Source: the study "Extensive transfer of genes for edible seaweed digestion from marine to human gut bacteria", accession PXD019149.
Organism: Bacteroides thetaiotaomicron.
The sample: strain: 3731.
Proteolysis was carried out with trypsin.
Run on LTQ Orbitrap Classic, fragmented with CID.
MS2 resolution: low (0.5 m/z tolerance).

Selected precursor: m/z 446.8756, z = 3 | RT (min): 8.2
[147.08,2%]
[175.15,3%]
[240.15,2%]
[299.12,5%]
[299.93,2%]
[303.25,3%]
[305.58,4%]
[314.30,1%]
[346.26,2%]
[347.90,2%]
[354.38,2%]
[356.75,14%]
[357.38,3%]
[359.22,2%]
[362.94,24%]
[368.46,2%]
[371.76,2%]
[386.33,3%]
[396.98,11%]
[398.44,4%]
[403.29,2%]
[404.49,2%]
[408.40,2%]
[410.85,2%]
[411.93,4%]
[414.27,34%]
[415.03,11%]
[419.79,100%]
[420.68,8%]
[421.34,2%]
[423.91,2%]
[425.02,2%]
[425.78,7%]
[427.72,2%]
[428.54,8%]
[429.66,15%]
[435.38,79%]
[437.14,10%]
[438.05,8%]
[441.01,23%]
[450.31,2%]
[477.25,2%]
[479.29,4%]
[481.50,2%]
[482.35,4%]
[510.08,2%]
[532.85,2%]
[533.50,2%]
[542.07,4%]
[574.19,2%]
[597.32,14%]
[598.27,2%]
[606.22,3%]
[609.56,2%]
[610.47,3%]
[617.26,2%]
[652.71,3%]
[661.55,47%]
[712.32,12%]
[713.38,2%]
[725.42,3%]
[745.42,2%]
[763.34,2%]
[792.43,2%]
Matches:
1. QKELQDM(+15.99)M(+15.99)QR, confident
Modifications: oxidation on M7 and oxidation on M8 | Monoisotopic mass: 1337.6068 Da | Precursor mass error: -1.3 ppm | Intensity explained: 21% | From protein: Membrane protein (BatF92_02180, A0A0P0F000) | Residues: 89-98 | Protein's organism: Bacteroides thetaiotaomicron | Stretches of unproven order: Q1-K2, L4-Q5
Assignments:
[147.08,2%] [?]
[175.15,3%] [y1]
[240.15,2%] [?]
[299.12,5%] [?]
[299.93,2%] [?]
[303.25,3%] [y2]
[305.58,4%] [?]
[314.30,1%] [?]
[346.26,2%] [?]
[347.90,2%] [?]
[354.38,2%] [?]
[356.75,14%] [y5^2]
[357.38,3%] [?]
[359.22,2%] [?]
[362.94,24%] [b6-H2O^2]
[368.46,2%] [?]
[371.76,2%] [b6^2]
[386.33,3%] [b3]
[396.98,11%] [?]
[398.44,4%] [?]
[403.29,2%] [?]
[404.49,2%] [?]
[408.40,2%] [?]
[410.85,2%] [?]
[411.93,4%] [?]
[414.27,34%] [?]
[415.03,11%] [?]
[419.79,100%] [?]
[420.68,8%] [?]
[421.34,2%] [?]
[423.91,2%] [?]
[425.02,2%] [?]
[425.78,7%] [?]
[427.72,2%] [?]
[428.54,8%] [?]
[429.66,15%] [?]
[435.38,79%] [?]
[437.14,10%] [?]
[438.05,8%] [?]
[441.01,23%] [prec-H2O^3]
[450.31,2%] [y3]
[477.25,2%] [?]
[479.29,4%] [?]
[481.50,2%] [?]
[482.35,4%] [b4-NH3]
[510.08,2%] [?]
[532.85,2%] [?]
[533.50,2%] [?]
[542.07,4%] [y8^2]
[574.19,2%] [?]
[597.32,14%] [y4]
[598.27,2%] [y4 13C]
[606.22,3%] [?]
[609.56,2%] [?]
[610.47,3%] [?]
[617.26,2%] [?]
[652.71,3%] [?]
[661.55,47%] [?]
[712.32,12%] [y5]
[713.38,2%] [y5 13C]
[725.42,3%] [?]
[745.42,2%] [?]
[763.34,2%] [?]
[792.43,2%] [?]